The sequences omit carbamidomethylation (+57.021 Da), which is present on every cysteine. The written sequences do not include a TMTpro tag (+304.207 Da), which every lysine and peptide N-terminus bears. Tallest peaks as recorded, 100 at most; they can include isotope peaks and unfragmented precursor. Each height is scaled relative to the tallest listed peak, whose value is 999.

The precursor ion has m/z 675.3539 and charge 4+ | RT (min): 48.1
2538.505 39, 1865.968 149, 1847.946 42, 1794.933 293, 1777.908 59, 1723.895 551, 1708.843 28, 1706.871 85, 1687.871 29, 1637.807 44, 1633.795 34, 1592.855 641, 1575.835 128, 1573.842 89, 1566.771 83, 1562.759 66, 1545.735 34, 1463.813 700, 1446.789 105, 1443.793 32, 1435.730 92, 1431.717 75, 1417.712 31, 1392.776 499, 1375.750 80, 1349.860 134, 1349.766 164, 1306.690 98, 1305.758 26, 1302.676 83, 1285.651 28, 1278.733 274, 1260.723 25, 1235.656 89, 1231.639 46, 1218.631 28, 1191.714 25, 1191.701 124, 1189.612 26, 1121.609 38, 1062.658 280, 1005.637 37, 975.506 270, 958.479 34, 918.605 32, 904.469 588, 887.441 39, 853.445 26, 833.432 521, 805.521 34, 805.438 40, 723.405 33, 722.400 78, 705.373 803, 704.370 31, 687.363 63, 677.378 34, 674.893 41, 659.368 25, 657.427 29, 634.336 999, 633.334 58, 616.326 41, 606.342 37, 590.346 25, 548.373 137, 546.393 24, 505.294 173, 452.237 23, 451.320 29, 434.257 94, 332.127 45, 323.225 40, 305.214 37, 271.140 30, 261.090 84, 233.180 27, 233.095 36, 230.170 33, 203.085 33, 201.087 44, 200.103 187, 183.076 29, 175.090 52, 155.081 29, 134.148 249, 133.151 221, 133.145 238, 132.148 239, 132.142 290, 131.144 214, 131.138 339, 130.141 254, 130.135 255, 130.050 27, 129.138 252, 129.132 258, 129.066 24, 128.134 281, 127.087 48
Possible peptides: {"EAEAQAAMEANSEGSLTRPK": "99%"}
Modifications: only the fixed ones
Formula: C100[13C]14H190N28[15N]4O40S
Share of listed intensity explained: 85%
Cleavages seen: 18 of 19
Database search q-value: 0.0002
Organism: Rattus norvegicus
Precursor neutral mass: 2697.386 Da
What each peak is: 451.320 y1 +K, 548.373 y2 +P, 805.521 y4 +TR, 918.605 y5 +L, 1005.637 y6 +S, 1062.658 y7 +G, 1191.701 y8 +E, 1278.733 y9 +S, 1392.776 y10 +N, 1463.813 y11 +A, 1592.855 y12 +E, 1723.895 y13 +M, 1794.933 y14 +A, 1865.968 y15 +A, 434.257 b1 +E, 505.294 b2 +A, 634.336 b3 +E, 705.373 b4 +A, 833.432 b5 +Q, 904.469 b6 +A, 975.506 b7 +A, 1260.723 y9-H2O, 1375.750 y10-NH3, 1446.789 y11-NH3, 1575.835 y12-NH3, 1706.871 y13-NH3, 853.445 y13-H2O(2+), 1777.908 y14-NH3, 1847.946 y15-H2O, 616.326 b3-H2O, 687.363 b4-H2O, 887.441 b6-NH3, 958.479 b7-NH3, 606.342 a3, 677.378 a4, 805.438 a5, 175.090 AM-CO internal, 183.076 AE-H2O internal, 200.103 AQ internal, 201.087 AE internal, 203.085 AM internal, 233.095 ME-CO internal, 261.090 ME internal, 271.140 AQA internal, 332.127 AME internal, 305.214 tag ion, 128.134 reporter ion, 129.132 reporter ion, 129.138 reporter ion, 130.135 reporter ion, 130.141 reporter ion, 131.138 reporter ion, 131.144 reporter ion, 132.142 reporter ion, 132.148 reporter ion, 133.145 reporter ion, 133.151 reporter ion, 134.148 reporter ion

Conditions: Taxon: Rattus norvegicus. The sample: material: hippocampus; time: aged (70 weeks old at start); tmt mix: ethanol gavage and water gavage rats; fraction: 16. Proteins were subjected to digestion with trypsin. Acquired on Q Exactive HF.